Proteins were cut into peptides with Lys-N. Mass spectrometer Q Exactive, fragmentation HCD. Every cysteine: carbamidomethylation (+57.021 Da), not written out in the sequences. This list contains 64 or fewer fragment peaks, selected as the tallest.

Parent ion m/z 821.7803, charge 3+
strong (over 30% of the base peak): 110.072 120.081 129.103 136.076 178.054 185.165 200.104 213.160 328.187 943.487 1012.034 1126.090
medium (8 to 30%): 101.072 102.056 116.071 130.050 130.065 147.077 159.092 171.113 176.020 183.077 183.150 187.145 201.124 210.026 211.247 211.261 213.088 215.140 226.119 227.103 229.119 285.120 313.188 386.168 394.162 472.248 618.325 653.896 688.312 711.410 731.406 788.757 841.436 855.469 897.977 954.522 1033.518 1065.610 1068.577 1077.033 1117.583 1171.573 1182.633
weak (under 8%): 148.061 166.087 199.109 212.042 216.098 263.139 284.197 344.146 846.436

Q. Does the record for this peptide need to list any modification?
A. No.

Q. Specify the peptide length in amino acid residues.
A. It has 22 residues.

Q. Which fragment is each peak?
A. 148.061: y1+, 618.325: y5+, 731.406: y6+, 846.436: y7+, 943.487: y8+, 472.248: y8++, 1171.573: y11+, 841.436: y15++, 897.977: y16++, 954.522: y17++, 1012.034: y18++, 1068.577: y19++, 1126.090: y20++, 1182.633: y21++, 788.757: y21+++, 213.160: b2+, 328.187: b3+, 130.050: y1-H2O+, 1117.583: y20-NH3++, 185.165: a2+, 199.109: internal PE-CO, 201.124: internal LD-CO, 213.088: internal PD, 216.098: internal QS, 227.103: internal PE, 229.119: internal LD, 344.146: internal DID, 101.072: imm Q, 102.056: imm E

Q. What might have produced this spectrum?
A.
- VLDIDLLRPEKGGNPDLVRQSE (prob. 99%)